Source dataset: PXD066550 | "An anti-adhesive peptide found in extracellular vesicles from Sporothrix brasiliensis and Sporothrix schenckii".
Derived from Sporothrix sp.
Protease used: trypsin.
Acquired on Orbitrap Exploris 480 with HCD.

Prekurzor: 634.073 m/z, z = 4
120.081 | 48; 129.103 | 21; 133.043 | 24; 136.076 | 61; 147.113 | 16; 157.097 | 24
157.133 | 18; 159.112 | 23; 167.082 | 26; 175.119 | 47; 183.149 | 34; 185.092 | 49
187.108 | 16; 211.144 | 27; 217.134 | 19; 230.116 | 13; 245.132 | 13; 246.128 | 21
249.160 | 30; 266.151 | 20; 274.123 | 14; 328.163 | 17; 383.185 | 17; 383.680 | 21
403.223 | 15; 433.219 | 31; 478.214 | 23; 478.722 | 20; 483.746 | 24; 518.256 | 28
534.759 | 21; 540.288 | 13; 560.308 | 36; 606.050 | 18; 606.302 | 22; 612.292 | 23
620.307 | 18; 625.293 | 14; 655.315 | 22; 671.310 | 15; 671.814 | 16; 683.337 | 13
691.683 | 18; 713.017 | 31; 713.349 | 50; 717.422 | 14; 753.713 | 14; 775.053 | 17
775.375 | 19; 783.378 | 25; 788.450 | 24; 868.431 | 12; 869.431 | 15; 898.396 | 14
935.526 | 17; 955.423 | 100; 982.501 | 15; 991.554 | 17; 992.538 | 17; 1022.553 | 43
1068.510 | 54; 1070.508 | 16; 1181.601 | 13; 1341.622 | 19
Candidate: LPSVPRPNM[+15.9949]AIC[+57.0215]ILGDQHDIDR
ID confidence: 0.99
Formula: C107H177N33O34S2
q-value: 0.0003
Precursor neutral mass: 2532.263 Da
Stretches of unproven order: L1-P2, S3-V4, P5-A10, I20-D21
Annotated peaks: 175.12 [y1], 403.22 [y3], 518.26 [y4], 655.32 [y5], 328.16 [y5^2], 783.38 [y6], 898.40 [y7], 955.42 [y8], 478.21 [y8^2], 1068.51 [y9], 534.76 [y9^2], 1181.60 [y10], 1341.62 [y11], 671.31 [y11^2], 713.02 [y18^3], 775.05 [y20^3], 211.14 [b2], 540.29 [b10^2], 383.19 [y6-H2O^2], 383.68 [y6-NH3^2], 183.15 [a2], 612.29 [PRPNM[+15.9949] internal], 133.04 [immonium C(cam)], 671.81 [y11^2 13C], 713.35 [y18^3 13C]